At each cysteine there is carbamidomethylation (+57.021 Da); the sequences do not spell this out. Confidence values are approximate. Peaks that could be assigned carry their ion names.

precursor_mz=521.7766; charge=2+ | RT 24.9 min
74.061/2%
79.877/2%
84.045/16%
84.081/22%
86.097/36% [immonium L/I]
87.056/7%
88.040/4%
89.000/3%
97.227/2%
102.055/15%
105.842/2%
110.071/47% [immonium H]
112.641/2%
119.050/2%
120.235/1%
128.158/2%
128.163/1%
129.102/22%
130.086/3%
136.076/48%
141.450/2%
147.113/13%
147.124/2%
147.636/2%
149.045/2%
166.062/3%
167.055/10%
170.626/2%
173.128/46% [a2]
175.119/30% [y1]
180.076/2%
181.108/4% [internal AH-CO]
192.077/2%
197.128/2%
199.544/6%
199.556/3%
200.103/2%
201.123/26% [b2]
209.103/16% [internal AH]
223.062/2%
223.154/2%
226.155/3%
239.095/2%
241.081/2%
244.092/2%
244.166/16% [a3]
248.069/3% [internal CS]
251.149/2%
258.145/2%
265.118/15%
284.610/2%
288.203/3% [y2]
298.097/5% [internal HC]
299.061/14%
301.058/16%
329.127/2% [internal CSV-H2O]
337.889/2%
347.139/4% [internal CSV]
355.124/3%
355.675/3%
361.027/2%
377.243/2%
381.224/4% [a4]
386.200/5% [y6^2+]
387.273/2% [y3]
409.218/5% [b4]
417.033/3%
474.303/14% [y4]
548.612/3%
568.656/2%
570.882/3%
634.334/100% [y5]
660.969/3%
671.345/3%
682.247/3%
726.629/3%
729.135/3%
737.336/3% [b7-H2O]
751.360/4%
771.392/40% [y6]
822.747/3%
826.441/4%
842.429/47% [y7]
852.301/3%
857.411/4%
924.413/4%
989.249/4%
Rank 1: SLAHCSVIR
Reliability: near certain
Competing matches: none found
PTMs: only the fixed ones | Molecular formula: C43H75N15O13S | Theoretical neutral mass: 1041.5389 Da | Mass error: -0.3 ppm | Intensity explained: 57% | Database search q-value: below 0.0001 | Order taken from the database: S1-L2

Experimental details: The sample was prepared from Schistosoma mansoni. Experimental condition: material: esophageal fragment; time: adult, 45 days after mouse infection. The protease here was trypsin.